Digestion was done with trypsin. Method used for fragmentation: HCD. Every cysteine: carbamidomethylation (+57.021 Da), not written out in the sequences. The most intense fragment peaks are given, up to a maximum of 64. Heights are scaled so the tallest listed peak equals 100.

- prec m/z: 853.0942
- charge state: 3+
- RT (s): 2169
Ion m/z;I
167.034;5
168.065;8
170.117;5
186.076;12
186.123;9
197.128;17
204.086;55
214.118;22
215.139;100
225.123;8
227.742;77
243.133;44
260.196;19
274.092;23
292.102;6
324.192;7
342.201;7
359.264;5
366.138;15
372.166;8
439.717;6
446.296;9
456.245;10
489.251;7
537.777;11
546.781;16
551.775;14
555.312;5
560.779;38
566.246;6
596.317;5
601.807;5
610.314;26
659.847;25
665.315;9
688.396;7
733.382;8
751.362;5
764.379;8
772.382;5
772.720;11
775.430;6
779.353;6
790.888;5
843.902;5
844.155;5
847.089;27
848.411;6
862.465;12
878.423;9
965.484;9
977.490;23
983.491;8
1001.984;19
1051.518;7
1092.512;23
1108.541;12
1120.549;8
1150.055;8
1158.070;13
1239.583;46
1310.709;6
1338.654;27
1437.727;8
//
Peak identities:
ion	m/z
y2	260.196
y3	359.264
y4	446.296
y6	688.396
y7	775.430
y8	862.465
y9	977.490
y9 2+	489.251
y10	1092.512
y11	1239.583
y12	1338.654
y13	1437.727
y18 2+	1001.984
y19 2+	1051.518
y20 2+	1108.541
y21 2+	1158.070
y21 3+	772.382
b2	243.133
b3	342.201
b4	456.245
b5	555.312
b9	983.491
b10	1120.549
b10 2+	560.779
b11 2+	610.314
b12 2+	659.847
b13 2+	733.382
b14 2+	790.888
b15 2+	848.411
b2-H2O	225.123
b3-H2O	324.192
b9-H2O	965.484
b10-H2O 2+	551.775
b11-NH3 2+	601.807
a2	215.139
precursor-H2O 3+	847.089
internal-VN-CO	186.123
internal-VN	214.118
internal-HSF	372.166
y21 3+ 13C	772.720
Best hit: EIVNVGHSFHVVFDDSSNQSVLK
Posterior probability: 99%
Lower-ranked matches: none close
Share of listed intensity explained: 67%; Cleavages seen: 16 of 22; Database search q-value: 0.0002; Order not fixed by the main ion series: E1-I2, G6-F9, N18-Q19, L22-K23